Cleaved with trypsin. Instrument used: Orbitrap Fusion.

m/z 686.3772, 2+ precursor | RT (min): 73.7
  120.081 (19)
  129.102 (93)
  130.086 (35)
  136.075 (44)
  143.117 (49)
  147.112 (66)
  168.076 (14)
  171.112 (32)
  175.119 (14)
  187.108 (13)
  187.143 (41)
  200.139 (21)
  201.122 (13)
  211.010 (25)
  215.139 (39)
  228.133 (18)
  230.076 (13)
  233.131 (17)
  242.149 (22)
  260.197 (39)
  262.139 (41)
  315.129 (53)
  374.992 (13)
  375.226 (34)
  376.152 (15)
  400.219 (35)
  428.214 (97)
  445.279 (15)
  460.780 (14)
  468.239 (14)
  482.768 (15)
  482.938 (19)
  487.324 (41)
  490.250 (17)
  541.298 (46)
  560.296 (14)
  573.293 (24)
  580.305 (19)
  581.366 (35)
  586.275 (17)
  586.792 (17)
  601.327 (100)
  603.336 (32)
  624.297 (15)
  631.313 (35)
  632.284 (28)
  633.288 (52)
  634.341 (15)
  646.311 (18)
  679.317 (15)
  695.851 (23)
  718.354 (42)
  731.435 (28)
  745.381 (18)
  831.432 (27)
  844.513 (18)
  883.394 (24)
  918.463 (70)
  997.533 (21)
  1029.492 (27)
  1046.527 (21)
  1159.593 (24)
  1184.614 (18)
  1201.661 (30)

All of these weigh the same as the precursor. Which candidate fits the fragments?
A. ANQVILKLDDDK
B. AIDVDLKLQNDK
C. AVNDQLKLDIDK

C, i.e. AVNDQLKLDIDK. A count of matched b and y ions gives 2 for A, 2 for B and 11 for C.

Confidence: high, 99%
Matched peaks: 147.11 -> y1, 262.14 -> y2, 375.23 -> y3, 490.25 -> y4, 603.34 -> y5, 731.44 -> y6, 844.51 -> y7, 1201.66 -> y10, 601.33 -> y10 2+, 171.11 -> b2, 997.53 -> b9, 129.10 -> y1-H2O, 130.09 -> y1-NH3, 1184.61 -> y10-NH3, 624.30 -> b6-NH3, 143.12 -> a2
Another precursor seems to contribute: TLIQSLSGGNQQK (2+), giving 215.14 -> b2, 631.31 -> y6, 718.35 -> y7, 831.43 -> y8, 918.46 -> y9, 1046.53 -> y10